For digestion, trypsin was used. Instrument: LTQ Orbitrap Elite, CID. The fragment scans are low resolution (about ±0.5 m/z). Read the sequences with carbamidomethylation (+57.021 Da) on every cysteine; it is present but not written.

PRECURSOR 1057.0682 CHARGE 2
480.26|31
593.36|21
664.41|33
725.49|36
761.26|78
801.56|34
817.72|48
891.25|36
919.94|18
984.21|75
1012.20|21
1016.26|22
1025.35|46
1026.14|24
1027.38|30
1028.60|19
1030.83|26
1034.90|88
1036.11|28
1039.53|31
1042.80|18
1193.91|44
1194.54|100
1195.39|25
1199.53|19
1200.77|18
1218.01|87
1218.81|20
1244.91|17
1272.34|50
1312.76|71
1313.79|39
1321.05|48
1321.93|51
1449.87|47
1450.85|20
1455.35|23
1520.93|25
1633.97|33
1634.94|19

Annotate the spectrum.
480.26 is y4 | 593.36 is y5 | 664.41 is y6 | 801.56 is y7 | 1312.76 is y11 | 1199.53 is b11 | 1449.87 is b13 | 725.49 is b13(2+) | 1520.93 is b14 | 1633.97 is b15 | 817.72 is b15(2+) | 891.25 is b16(2+) | 984.21 is b18(2+) | 1313.79 is y11 13C | 1450.85 is b13 13C | 1634.94 is b15 13C

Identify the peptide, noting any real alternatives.
1. GVTELTAEERLLHAIFGEK, 0.99

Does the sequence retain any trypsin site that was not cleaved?
Missed cleavages: 1; C-terminal to R10.

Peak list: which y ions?
y4, y5, y6, y7 and y11.